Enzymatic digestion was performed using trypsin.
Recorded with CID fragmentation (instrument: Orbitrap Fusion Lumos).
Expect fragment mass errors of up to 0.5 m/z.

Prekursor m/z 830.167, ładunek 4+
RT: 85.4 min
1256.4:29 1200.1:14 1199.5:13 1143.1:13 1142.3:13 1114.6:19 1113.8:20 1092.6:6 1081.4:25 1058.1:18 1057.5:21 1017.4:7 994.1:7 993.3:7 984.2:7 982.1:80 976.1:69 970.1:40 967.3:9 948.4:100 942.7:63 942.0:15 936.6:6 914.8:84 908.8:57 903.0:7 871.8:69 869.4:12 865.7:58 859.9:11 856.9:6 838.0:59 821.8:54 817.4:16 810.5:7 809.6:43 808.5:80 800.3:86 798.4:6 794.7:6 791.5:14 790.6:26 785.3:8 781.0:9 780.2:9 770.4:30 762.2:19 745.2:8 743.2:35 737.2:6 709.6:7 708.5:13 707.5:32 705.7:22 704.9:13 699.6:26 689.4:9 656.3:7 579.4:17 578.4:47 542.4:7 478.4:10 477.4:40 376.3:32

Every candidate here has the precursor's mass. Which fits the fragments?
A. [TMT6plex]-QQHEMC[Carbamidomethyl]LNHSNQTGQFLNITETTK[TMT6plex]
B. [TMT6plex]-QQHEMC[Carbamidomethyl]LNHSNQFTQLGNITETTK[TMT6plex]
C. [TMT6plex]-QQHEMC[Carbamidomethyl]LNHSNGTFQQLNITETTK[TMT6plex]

Answer: B

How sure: confident
Labelled peaks: y1 at 376.3; y2 at 477.4; y3 at 578.4; y4 at 707.5; y5 at 808.5; y8 at 1092.6; y17(2+) at 1081.4; b13(2+) at 942.7; b14(2+) at 993.3; b15(2+) at 1057.5; b16(2+) at 1113.8; b17(2+) at 1142.3; b18(2+) at 1199.5; y4-18 at 689.4; y5-18 at 790.6; b14-18(2+) at 984.2; y2 iso1 at 478.4; y3 iso1 at 579.4; y4 iso1 at 708.5; y5 iso1 at 809.6